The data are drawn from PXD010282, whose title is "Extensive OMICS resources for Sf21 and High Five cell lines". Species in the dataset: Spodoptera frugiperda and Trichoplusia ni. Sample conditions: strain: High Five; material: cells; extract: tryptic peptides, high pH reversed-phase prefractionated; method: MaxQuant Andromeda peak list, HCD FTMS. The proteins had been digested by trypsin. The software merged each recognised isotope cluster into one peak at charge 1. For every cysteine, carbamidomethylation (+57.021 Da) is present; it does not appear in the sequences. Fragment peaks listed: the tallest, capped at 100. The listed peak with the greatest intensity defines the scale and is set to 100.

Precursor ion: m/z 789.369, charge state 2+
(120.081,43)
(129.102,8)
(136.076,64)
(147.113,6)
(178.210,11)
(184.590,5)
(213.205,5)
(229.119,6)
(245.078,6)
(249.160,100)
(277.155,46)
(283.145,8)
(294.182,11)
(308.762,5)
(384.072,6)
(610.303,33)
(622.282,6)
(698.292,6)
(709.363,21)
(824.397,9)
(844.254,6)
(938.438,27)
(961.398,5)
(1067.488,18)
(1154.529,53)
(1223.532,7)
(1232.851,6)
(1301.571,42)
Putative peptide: LYFSENDVNAMFK
Match confidence: 99%
Elemental formula: C72H104N16O22S; Share of listed intensity explained: 86%; Cleavages seen: 9 of 12; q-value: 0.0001; Neutral mass: 1576.723 Da; Order taken from the database: L1-Y2, N9-M11
Peaks accounted for:
y1 147.113
y2 294.182
y5 610.303
y6 709.363
y7 824.397
y8 938.438
y9 1067.488
y10 1154.529
y11 1301.571
b2 277.155
y1-H2O 129.102
b5-H2O 622.282
a2 249.160
imm(F) 120.081
imm(Y) 136.076